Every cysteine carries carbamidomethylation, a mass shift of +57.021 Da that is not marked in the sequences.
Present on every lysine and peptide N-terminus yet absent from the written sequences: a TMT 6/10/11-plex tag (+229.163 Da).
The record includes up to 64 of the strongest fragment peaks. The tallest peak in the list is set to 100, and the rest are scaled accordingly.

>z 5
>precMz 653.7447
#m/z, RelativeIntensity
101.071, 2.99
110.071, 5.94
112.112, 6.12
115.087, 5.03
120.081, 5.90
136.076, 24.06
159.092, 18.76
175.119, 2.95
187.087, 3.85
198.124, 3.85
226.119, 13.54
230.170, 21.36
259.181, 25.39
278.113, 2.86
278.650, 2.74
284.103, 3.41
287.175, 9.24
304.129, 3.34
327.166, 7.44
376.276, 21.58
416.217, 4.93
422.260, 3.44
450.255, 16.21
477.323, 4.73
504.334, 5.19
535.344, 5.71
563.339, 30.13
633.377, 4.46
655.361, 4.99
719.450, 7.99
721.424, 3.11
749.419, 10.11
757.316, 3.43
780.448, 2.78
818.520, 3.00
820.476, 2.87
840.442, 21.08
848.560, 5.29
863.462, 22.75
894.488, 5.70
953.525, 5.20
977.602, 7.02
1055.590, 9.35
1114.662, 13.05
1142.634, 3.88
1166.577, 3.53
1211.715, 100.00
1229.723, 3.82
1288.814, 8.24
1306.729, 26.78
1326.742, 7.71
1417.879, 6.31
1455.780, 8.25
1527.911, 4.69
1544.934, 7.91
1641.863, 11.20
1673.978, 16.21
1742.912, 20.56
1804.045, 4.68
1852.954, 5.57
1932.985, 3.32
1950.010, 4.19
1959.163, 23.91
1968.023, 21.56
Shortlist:
  GYIWNYGTLPQTWEDPHEKDK - firm
Modifications: only the fixed ones | Chemical formula: C143[13C]12H225N32[15N]3O42 | Calculated mass: 3263.6860 Da | Precursor mass error: +0.3 ppm | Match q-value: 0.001
Ion assignments: y(1) at 376.276, y(3) at 848.560, y(4) at 977.602, y(5) at 1114.662, y(6) at 1211.715, y(7) at 1326.742, y(8) at 1455.780, y(9) at 1641.863, y(10) at 1742.912, y(12) at 1968.023, b(2) at 450.255, b(3) at 563.339, b(4) at 749.419, b(5) at 863.462, y(7)-NH3 2+ at 655.361, y(11)-H2O at 1852.954, y(12)-H2O at 1950.010, b(8)-H2O at 1166.577, a(2) at 422.260, a(3) at 535.344, a(4) at 721.424, int(PQ-CO) at 198.124, int(PQ) at 226.119, int(NY) at 278.113, int(PQT) at 327.166, int(PQTWED) at 757.316, Imm-Q at 101.071, Imm-H at 110.071, Imm-Y at 136.076, Imm-W at 159.092, tag ion at 230.170

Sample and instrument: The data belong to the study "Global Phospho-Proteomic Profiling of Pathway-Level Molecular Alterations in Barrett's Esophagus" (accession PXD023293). Organism of origin: Homo sapiens. Recorded for this sample: material: esophageal biopsy; multiplexed: Barrett's esophagus, paired adjacent normal and non-Barrett's control biopsies. The peptides come from proteins digested with trypsin. Instrument: Q Exactive HF-X. Fragments with a clear isotope pattern were recalculated as singly charged ions.